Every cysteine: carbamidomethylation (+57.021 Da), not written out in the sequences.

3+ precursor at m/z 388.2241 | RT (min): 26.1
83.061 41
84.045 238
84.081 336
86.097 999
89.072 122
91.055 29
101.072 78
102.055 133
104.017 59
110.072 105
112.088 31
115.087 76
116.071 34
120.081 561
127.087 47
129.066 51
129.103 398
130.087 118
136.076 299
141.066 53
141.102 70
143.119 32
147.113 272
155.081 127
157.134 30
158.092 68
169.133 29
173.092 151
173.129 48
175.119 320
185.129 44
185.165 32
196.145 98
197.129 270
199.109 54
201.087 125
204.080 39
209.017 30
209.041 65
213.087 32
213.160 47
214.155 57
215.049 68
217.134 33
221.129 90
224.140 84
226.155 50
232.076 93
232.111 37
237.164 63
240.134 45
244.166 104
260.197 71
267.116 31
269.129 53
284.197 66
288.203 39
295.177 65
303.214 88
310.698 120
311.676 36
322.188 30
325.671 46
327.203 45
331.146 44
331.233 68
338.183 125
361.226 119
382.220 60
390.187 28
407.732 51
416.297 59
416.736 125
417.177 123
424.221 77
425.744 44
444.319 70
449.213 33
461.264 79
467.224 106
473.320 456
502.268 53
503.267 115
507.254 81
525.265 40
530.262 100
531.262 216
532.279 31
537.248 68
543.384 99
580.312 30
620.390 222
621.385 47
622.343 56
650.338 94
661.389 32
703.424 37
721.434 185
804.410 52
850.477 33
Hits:
#1 QLAETFGLKR: firm
Modified residues: none
Elemental formula: C52H87N15O15
Theoretical neutral mass: 1161.6506 Da
Intensity explained: 46%
Cleavages seen: 8 of 9
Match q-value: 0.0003
Neutral mass: 1161.650 Da
Peak identities: 84.045 imm. E-H2O | 84.081 imm. K-NH3 | 86.097 imm. L/I | 101.072 a1 | 102.055 imm. E | 112.088 imm. R-NH3 | 120.081 imm. F | 158.092 y1-NH3 | 175.119 y1 | 214.155 a2 | 224.140 b2-H2O | 237.164 y4++ | 295.177 b3-H2O | 303.214 y2 | 310.698 y5++ | 361.226 y6++ | 382.220 precursor-H2O+++ | 416.297 y3 | 416.736 y7-H2O++ | 424.221 b4-H2O | 425.744 y7++ | 461.264 y8++ | 473.320 y4 | 525.265 b5-H2O | 620.390 y5 | 703.424 y6-H2O | 721.434 y6 | 850.477 y7
Likely also present: ACVLALK (2+, m/z 387.73): 147.113 y1 | 232.076 b2 | 260.197 y2 | 331.146 b3 | 331.233 y3 | 444.319 y4 | 543.384 y5

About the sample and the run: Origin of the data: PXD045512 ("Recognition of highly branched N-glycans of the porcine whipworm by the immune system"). Taxon: Trichuris suis. The peptides come from proteins digested with trypsin. Tandem mass spectra were obtained on Q Exactive.